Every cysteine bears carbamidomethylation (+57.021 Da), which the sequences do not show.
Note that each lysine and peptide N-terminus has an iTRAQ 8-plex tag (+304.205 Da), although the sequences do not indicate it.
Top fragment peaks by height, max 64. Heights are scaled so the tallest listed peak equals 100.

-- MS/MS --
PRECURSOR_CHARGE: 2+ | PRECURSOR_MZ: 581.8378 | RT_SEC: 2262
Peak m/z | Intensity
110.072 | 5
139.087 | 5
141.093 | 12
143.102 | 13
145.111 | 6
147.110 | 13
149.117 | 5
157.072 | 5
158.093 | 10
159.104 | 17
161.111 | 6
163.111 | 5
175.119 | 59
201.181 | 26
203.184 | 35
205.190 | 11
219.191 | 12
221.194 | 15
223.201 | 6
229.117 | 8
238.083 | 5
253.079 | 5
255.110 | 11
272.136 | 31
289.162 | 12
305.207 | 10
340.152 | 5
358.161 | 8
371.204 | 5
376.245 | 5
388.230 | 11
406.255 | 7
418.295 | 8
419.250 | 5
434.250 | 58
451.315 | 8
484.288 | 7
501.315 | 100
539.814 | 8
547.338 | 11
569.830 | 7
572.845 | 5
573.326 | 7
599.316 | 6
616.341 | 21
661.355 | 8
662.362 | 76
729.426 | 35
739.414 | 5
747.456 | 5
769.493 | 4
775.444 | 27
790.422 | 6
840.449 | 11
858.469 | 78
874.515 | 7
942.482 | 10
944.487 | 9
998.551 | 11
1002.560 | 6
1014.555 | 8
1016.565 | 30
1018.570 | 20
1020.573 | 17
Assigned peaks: y1 175.119, y2 289.162, y3 388.230, y4 501.315, y5 616.341, y6 729.426, b1 434.250, b2 547.338, b3 662.362, b4 775.444, b5 874.515, y1-NH3 158.093, y2-NH3 272.136, y3-NH3 371.204, y4-NH3 484.288, y5-NH3 599.316, a1 406.255, a4 747.456, precursor-NH3^2 573.326, internal ID 229.117
Best candidate: EIDLVNR
Probability: 0.99
Modified residues: only the fixed ones
Calculated monoisotopic mass: 1161.6660 Da
Precursor mass error: -4.3 ppm
Bond coverage: 6 of 6
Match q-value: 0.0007
Precursor neutral mass: 1161.661 Da
Order not fixed by the main ion series: none

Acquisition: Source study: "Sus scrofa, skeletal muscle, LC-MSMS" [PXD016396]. Species sampled: Sus scrofa domesticus. Experimental condition: run type: fraction series; strain: Duroc x Landrace x Large White crossbred; material: longissimus dorsi skeletal muscle; multiplexed diets: control (1.31% lysine), lysine deficiency (0.83% lysine), lysine rescue, pooled reference; fraction: 10. Proteolysis was carried out with trypsin. Mass spectrometer Orbitrap Fusion, fragmentation HCD.